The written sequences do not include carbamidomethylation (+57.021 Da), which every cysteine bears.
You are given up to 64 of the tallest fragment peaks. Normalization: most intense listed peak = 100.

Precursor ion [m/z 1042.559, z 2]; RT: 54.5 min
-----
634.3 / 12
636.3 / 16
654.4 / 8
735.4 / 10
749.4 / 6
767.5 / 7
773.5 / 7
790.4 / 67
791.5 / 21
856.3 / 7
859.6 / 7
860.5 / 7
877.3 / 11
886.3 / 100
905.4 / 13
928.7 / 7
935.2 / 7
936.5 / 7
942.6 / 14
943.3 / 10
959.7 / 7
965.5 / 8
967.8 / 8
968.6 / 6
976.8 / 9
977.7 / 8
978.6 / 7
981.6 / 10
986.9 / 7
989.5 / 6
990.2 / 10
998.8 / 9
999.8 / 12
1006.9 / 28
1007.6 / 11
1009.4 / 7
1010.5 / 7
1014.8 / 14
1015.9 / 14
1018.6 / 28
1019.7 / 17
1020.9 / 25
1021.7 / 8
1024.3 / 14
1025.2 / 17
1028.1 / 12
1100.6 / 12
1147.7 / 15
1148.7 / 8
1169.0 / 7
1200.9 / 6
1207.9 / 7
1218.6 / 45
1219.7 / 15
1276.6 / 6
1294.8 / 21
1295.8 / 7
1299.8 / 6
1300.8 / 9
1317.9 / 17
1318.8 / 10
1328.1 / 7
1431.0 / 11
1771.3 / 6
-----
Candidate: ISLPENLVAELDGVAMREK 0.99
Modifications: none | Chemical formula: C90H154N24O30S | Monoisotopic mass: 2083.0983 Da | Matched intensity: 54% | Cleavages seen: 10 of 18 | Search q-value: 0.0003 | Species: Bacillus subtilis | Residues whose order the peaks leave open: I1-S2, P4-N6, G13-V14, A15-K19
Marked peaks:
634.3	y5
636.3	b6-H2O
654.4	b6
749.4	b7-H2O
767.5	b7
773.5	y7-NH3
790.4	y7
791.5	y7+i
886.3	y16^2
905.4	y8
942.6	y17^2
1018.6	y9
1019.7	y9+i
1147.7	y10
1148.7	y10+i
1218.6	y11
1219.7	y11+i
1294.8	b12
1295.8	b12+i
1299.8	y12-H2O
1317.9	y12
1318.8	y12+i
1431.0	y13

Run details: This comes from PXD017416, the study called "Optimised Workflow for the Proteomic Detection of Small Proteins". The sample was sourced from Bacillus subtilis subsp. subtilis str. 168. The sample: strain: 168 trp+; material: cells (intracellular proteins); extract: Lys-C digest; method: LTQ Orbitrap Elite, CID. Precursors were fragmented using CID. Fragments were measured at unit resolution, so match them within 0.5 m/z.